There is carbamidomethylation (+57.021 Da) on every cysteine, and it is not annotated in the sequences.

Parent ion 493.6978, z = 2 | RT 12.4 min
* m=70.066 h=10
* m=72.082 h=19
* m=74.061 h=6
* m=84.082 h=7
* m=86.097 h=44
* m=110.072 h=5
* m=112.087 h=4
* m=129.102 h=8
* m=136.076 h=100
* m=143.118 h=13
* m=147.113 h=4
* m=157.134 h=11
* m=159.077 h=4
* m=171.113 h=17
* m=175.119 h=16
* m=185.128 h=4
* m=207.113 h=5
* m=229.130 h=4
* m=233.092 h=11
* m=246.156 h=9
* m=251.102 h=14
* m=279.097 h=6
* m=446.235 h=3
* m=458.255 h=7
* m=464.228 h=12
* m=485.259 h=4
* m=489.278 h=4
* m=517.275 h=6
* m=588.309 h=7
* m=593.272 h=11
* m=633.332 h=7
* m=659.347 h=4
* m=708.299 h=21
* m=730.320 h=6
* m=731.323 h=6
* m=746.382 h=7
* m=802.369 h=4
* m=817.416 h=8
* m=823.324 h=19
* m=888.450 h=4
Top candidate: YDDESMAR
Probability: 99%
Alternatives: none found
PTMs: none | Molecular formula: C39H59N11O17S | Calculated mass: 985.3811 Da | Mass error: -0.1 ppm | Intensity explained: 47% | Cleavages seen: 6 of 7 | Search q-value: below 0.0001 | Protein: SET domain protein (MXAN_2378, Q1D9S5) | Residues: 56-63 | Taxon: Myxococcus xanthus | Measured neutral mass: 985.381 Da
Fragment annotation:
| m/z | ion |
|---|---|
| 112.087 | imm R-17 |
| 136.076 | imm Y |
| 175.119 | y1 |
| 229.130 | y2-17 |
| 246.156 | y2 |
| 251.102 | a2 |
| 279.097 | b2 |
| 464.228 | y4 |
| 593.272 | y5 |
| 708.299 | y6 |
| 823.324 | y7 |

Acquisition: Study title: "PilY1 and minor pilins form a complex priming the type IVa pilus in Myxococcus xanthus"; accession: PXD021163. The biological source of the sample is Myxococcus xanthus DK 1622. Sample details: strain: DK1622 derivative. Protein cleavage by trypsin. The mass spectrometer used for acquisition was Q Exactive.